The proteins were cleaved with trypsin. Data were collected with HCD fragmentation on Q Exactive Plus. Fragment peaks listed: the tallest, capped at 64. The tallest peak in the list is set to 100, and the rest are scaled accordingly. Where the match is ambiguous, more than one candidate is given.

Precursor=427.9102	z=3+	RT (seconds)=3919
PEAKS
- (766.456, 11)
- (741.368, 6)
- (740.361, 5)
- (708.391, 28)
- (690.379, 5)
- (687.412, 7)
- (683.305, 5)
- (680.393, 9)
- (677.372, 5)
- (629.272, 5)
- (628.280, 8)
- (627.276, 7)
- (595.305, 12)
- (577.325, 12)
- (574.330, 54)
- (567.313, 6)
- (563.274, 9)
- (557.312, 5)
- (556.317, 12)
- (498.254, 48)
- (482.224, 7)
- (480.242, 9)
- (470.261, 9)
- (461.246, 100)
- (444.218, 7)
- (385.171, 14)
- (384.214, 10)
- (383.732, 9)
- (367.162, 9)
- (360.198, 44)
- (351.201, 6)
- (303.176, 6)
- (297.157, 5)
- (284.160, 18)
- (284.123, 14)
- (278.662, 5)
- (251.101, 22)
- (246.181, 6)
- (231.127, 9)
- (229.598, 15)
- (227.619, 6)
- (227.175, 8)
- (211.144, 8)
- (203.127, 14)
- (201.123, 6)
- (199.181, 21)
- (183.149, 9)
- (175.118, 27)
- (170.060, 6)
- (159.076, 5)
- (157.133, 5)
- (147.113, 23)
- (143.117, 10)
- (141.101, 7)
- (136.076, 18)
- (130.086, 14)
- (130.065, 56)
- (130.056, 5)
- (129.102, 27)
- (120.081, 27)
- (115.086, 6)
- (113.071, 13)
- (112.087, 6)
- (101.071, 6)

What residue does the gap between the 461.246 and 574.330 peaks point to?
gap=113.084; residue=leucine or isoleucine (L/I); residue mass=113.084

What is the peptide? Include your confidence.
LPADTPLLTGQR (confidence 99%)

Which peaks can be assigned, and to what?
101.071  imm Q
112.087  imm R-NH3
159.076  TG internal
175.118  y1
183.149  a2
199.181  LL-CO internal
211.144  b2
227.175  LL internal
231.127  y4++
278.662  y5-H2O++
284.123  PAD internal
303.176  y2
360.198  y3
383.732  y7-H2O++
385.171  PADT internal
444.218  y4-NH3
461.246  y4
470.261  a5
480.242  b5-H2O
482.224  PADTP internal
498.254  b5
556.317  y5-H2O
567.313  a6
574.330  y5
595.305  b6
680.393  a7
687.412  y6
690.379  b7-H2O
708.391  b7
766.456  y7-H2O

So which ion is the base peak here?
It is y4 at m/z 461.246: the last 4 residues (TGQR), charge 1+.

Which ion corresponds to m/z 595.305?
The peak at m/z 595.305 is b6: the first 6 residues (LPADTP), charge 1+.